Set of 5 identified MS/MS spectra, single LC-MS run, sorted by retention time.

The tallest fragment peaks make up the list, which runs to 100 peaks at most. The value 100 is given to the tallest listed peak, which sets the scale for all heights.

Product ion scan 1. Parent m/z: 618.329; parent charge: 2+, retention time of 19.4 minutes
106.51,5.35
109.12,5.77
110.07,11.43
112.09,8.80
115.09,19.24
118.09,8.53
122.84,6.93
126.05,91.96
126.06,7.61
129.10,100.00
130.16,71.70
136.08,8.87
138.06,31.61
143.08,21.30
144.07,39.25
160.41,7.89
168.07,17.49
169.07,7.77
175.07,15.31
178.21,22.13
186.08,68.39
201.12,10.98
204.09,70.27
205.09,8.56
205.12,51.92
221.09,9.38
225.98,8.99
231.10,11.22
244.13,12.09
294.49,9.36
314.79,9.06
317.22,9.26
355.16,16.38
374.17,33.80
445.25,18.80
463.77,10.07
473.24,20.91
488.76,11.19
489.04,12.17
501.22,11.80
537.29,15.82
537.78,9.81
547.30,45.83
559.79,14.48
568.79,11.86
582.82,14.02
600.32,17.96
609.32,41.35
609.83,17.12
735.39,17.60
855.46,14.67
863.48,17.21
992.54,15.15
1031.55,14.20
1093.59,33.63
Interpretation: AATEKSKDLSSV (0.98)
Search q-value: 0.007
Taxon: Diaphorina citri
Explained peaks:
* 205.12 = y2
* 547.30 = y10²⁺
* 609.32 = parent-H2O²⁺
* 1093.59 = y10
* 143.08 = b2
* 115.09 = a2
* 735.39 = y7
* 863.48 = y8
* 609.83 = parent-NH3²⁺
* 355.16 = b4-H2O
* 992.54 = y9
* 559.79 = b11²⁺
* 1031.55 = b10
* 582.82 = y11²⁺
* 244.13 = b3
* 118.09 = y1

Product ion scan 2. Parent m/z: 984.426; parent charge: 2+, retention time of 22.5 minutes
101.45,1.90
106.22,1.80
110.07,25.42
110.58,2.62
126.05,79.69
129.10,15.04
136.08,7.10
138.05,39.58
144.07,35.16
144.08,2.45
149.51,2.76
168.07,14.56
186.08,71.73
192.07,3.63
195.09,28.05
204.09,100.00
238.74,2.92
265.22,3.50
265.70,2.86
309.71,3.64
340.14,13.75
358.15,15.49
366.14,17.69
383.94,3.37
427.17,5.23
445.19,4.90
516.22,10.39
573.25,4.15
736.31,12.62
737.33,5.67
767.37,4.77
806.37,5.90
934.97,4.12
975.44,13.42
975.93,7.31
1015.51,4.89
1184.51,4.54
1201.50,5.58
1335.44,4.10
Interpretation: HGYSAGYSAGSYKGNQYSA (0.90)
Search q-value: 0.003
Taxon: Diaphorina citri
Explained peaks:
* 195.09 = b2
* 110.07 = H immonium
* 358.15 = b3
* 340.14 = b3-H2O
* 975.44 = parent-H2O²⁺
* 736.31 = b7
* 516.22 = b5
* 975.93 = parent-NH3²⁺
* 136.08 = Y immonium
* 1201.50 = b12
* 427.17 = b4-H2O
* 445.19 = b4
* 767.37 = y7
* 573.25 = b6

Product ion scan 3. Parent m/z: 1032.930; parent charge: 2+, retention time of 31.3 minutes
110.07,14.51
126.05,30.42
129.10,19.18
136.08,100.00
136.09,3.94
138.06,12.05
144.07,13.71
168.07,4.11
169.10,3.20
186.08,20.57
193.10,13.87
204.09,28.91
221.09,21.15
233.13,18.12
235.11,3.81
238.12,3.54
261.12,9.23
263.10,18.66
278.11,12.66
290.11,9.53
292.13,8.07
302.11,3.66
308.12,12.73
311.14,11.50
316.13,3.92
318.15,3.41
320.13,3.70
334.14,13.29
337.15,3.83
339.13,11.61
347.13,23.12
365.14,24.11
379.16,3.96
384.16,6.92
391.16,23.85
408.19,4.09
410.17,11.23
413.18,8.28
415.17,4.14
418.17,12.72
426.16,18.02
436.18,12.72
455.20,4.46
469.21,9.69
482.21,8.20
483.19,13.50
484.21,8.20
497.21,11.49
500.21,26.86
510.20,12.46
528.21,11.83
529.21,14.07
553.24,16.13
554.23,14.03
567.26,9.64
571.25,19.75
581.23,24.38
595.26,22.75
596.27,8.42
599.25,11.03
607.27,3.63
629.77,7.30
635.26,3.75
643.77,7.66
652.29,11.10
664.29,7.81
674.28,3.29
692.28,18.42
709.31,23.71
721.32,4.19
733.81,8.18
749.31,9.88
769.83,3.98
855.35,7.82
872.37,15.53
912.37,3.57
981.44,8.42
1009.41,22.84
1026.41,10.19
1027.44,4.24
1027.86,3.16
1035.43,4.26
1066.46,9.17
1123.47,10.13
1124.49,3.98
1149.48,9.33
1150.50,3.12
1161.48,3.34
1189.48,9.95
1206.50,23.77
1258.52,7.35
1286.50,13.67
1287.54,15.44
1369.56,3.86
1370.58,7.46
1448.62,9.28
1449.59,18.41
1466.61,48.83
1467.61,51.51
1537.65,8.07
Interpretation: SGYGYAPYGGGYYGGHGGYY-[Amidated] (0.99)
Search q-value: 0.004
Taxon: Diaphorina citri
Explained peaks:
* 136.08 = Y immonium
* 1467.61 = y14 13C
* 1466.61 = y14
* 500.21 = a5
* 581.23 = b6-H2O
* 365.14 = b4
* 1206.50 = y12
* 709.31 = y7
* 347.13 = b4-H2O
* 595.26 = y5
* 571.25 = a6
* 872.37 = y8
* 110.07 = H immonium
* 308.12 = b3
* 278.11 = int(GYG)
* 510.20 = b5-H2O
* 528.21 = b5
* 652.29 = y6
* 599.25 = b6
* 290.11 = b3-H2O
* 1149.48 = y11
* 733.81 = y14²⁺
* 292.13 = int(GYA)
* 1537.65 = y15
* 384.16 = int(YGY)
* 455.20 = int(YGYA)
* 1035.43 = y9
* 415.17 = int(YGGH)
* 1369.56 = y13
* 337.15 = a4
* 318.15 = int(PYG)

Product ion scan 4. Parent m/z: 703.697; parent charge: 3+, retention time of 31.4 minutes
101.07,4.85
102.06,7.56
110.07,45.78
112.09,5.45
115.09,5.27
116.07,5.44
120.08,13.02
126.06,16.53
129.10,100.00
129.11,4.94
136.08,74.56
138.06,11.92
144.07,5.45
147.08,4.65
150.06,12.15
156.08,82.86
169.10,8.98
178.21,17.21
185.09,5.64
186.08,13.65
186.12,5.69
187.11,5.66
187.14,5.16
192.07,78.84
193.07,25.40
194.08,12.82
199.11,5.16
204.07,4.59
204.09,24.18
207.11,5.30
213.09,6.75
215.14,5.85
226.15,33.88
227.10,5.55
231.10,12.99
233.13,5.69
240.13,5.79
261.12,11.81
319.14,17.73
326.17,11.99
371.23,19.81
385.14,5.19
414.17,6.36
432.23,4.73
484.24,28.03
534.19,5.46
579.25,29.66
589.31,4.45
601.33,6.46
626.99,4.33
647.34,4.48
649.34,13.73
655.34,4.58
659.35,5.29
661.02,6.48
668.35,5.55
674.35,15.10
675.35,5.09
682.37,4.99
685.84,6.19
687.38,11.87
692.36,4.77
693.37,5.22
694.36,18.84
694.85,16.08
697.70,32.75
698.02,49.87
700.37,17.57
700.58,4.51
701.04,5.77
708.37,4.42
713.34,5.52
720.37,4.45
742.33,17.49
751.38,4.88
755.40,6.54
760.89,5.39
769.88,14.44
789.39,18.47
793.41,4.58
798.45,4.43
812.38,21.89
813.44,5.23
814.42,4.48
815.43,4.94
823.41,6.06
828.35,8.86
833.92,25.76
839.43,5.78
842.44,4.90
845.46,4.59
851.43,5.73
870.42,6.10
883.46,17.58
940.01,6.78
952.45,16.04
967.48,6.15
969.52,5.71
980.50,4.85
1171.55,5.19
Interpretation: ETIVKLETDKYDLEERQ (0.99)
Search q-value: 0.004
Explained peaks:
* 136.08 = Y immonium
* 698.02 = parent-NH3³⁺
* 697.70 = parent-H2O³⁺
* 833.92 = y13²⁺
* 371.23 = int(KLE)
* 789.39 = y6
* 883.46 = y14²⁺
* 952.45 = y7
* 674.35 = y5
* 769.88 = y12²⁺
* 231.10 = b2
* 326.17 = b3-H2O
* 102.06 = a1
* 940.01 = y15²⁺
* 213.09 = b2-H2O
* 839.43 = b14²⁺
* 713.34 = y11²⁺
* 112.09 = R-NH3 immonium
* 101.07 = Q immonium
* 432.23 = y3
* 147.08 = y1
* 589.31 = y14³⁺

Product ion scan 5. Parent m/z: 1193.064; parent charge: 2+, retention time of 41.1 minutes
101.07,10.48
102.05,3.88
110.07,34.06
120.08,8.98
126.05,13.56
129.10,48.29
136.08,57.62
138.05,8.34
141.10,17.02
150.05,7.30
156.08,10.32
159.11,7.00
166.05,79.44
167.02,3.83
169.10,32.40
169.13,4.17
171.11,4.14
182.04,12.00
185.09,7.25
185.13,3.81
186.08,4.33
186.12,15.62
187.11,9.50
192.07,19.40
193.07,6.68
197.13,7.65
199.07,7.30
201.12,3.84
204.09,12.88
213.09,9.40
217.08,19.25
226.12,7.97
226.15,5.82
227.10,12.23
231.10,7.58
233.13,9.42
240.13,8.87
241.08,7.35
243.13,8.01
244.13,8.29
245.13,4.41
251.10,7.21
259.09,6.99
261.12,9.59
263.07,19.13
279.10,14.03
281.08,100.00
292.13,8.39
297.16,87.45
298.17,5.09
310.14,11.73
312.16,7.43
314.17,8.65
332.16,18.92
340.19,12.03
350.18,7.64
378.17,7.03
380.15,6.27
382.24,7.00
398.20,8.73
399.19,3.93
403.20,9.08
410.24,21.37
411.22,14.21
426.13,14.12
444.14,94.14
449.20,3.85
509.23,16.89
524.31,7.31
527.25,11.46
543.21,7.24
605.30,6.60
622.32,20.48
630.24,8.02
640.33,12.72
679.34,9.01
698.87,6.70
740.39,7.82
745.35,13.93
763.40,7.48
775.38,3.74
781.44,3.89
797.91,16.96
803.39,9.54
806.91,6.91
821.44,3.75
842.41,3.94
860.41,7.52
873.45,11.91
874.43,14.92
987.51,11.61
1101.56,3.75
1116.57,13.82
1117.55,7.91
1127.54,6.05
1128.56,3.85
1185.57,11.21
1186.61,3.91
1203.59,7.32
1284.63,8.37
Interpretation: ETPAQLGYDKPELALESVYDM[Oxidation] (0.99)
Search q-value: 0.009
Taxon: Diaphorina citri
Explained peaks:
* 281.08 = y2
* 444.14 = y3
* 297.16 = int(PAQ)
* 166.05 = y1
* 136.08 = Y immonium
* 410.24 = int(PAQL)
* 622.32 = b6-H2O
* 217.08 = y2-CH4SO
* 263.07 = y2-H2O
* 509.23 = b5-H2O
* 411.22 = int(PELA)
* 426.13 = y3-H2O
* 640.33 = b6
* 340.19 = int(PEL)
* 310.14 = b3-H2O
* 527.25 = b5
* 101.07 = Q immonium
* 213.09 = b2-H2O
* 679.34 = b7-H2O
* 398.20 = int(TPAQ)
* 630.24 = y5
* 231.10 = b2
* 860.41 = b8
* 524.31 = int(PELAL)
* 543.21 = y4
* 378.17 = int(VYD)
* 380.15 = y3-CH4SO
* 842.41 = b8-H2O
* 399.19 = b4
* 102.05 = a1
* 449.20 = int(LGYD)

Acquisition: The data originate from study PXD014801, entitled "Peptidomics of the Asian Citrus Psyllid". The origin of the sample is Diaphorina citri. Enzyme field: none; sample not digested. Acquisition instrument: Orbitrap Fusion Lumos.